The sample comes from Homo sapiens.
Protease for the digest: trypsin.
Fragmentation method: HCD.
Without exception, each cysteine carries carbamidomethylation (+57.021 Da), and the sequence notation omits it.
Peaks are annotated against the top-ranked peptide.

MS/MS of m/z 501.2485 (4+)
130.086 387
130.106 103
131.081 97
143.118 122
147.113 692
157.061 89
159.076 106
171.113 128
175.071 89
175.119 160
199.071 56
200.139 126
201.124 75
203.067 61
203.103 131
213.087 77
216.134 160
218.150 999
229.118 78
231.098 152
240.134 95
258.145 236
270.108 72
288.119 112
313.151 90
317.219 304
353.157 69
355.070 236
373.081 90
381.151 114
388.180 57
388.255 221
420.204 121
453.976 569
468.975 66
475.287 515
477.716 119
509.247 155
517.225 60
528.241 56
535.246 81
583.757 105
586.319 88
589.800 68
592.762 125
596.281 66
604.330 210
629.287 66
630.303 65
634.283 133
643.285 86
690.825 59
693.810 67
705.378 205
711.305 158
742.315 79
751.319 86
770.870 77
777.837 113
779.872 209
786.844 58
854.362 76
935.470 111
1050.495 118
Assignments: y1-NH3 (130.09) | SA-CO internal (131.08) | AV-CO internal (143.12) | y1 (147.11) | SA internal (159.08) | AV internal (171.11) | N(deam)S-CO internal (175.07) | y2-H2O (200.14) | a2 (201.12) | N(deam)S internal (203.07) | TE-CO internal (203.10) | TE-H2O internal (213.09) | SK internal (216.13) | y2 (218.15) | b2 (229.12) | TE internal (231.10) | SAV-H2O internal (240.13) | SAV internal (258.15) | ESA-H2O internal (270.11) | ESA internal (288.12) | y3 (317.22) | GEGH internal (381.15) | N(deam)SKG internal (388.18) | y4 (388.26) | y5 (475.29) | y6-H2O (586.32) | y11++ (589.80) | y6 (604.33) | b6 (630.30) | b13-H2O++ (690.83) | y7 (705.38) | y15-H2O++ (770.87) | y15++ (779.87) | y9 (935.47) | y10 (1050.50)
Match: IN(deam)SKGEGHKDTETESAVAK
Estimated probability: 99%
Modified residues: deamidation on N2; Calculated monoisotopic mass: 2000.9651 Da; Share of listed intensity explained: 66%; From protein: Titin (TTN, Q8WZ42); Order taken from the database: I1-N2, S3-K4, G5-E6, G7-H8, T11-E12